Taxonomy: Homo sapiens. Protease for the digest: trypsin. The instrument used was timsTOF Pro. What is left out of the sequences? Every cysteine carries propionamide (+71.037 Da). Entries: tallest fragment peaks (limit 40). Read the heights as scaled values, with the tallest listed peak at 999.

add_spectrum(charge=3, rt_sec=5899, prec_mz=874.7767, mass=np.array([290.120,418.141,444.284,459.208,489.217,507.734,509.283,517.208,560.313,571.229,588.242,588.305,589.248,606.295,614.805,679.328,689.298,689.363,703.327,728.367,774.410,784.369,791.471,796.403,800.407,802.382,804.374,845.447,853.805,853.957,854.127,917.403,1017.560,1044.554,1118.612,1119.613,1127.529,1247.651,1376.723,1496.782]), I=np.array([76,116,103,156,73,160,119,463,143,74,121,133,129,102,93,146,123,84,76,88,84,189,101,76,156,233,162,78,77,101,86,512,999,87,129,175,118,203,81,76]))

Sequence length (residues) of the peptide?
Number of residues: 23.

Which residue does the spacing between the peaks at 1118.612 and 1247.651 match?
The gap amounts to 129.039; the matching residue is glutamate (E) at residue mass 129.043.

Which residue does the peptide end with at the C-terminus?
Residue: lysine (K).

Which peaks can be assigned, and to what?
[(1017.560, "y9"), (917.403, "b8"), (517.208, "b4"), (802.382, "b7"), (1247.651, "y11"), (784.369, "b7-H2O"), (1119.613, "y10 isotope"), (588.305, "int(PITFE)"), (1118.612, "y10"), (689.298, "b6"), (588.242, "b5"), (509.283, "y9++"), (1127.529, "b10"), (418.141, "b3"), (444.284, "y4"), (791.471, "y7"), (1044.554, "y19-H2O++"), (689.363, "y12-NH3++"), (1376.723, "y12-H2O"), (796.403, "y14-NH3++"), (571.229, "b5-NH3"), (489.217, "a4")]

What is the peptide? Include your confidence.
* CENVATLDPITFETPESFISLPK - 0.99

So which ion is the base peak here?
m/z 1017.560 is y9: the last 9 residues (PESFISLPK), charge 1+.

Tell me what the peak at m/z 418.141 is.
Identity of m/z 418.141: b3 - the first 3 residues (CEN), charge 1+.

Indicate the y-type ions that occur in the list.
y4, y7, y9, y10 and y11.

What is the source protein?
Neurexin-1 (NRXN1, Q9ULB1), residues 473 to 495.